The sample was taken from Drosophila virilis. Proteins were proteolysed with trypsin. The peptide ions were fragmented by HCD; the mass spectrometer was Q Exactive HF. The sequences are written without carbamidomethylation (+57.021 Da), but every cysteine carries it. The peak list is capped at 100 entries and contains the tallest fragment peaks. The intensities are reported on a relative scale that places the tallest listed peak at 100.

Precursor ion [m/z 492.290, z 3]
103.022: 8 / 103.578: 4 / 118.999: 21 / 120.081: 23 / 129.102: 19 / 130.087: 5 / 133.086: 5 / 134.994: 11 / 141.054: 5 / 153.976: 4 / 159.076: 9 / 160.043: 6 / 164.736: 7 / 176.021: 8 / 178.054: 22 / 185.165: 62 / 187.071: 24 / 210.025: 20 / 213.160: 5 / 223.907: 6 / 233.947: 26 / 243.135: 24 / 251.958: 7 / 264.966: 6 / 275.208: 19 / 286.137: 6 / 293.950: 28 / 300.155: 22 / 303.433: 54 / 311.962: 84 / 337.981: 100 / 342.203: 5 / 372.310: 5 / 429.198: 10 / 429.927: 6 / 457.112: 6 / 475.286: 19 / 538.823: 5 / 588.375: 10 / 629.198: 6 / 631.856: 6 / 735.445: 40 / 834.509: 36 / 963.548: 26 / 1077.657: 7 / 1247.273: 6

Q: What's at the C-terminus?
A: Lysine, K.

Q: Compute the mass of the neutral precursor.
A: Using (m/z − 1.00728) × 3, the mass is 1473.848 Da.

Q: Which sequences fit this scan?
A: LVGELEVFLAEKK 99%

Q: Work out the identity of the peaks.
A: 120.08 immonium F, 129.10 y1-H2O+, 130.09 y1-NH3+, 185.17 a2+, 213.16 b2+, 275.21 y2+, 300.16 int GEL, 342.20 int LEV, 429.20 int GELE, 475.29 y4+, 538.82 y9++, 588.38 y5+, 631.86 y11++, 735.45 y6+, 834.51 y7+, 963.55 y8+

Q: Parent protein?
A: Uncharacterized protein (Dvir\GJ22643, B4LZT7), residues 196 to 208.

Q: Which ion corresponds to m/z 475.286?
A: m/z: 475.286 | Ion: y4+ | Description: the last 4 residues (AEKK), charge 1+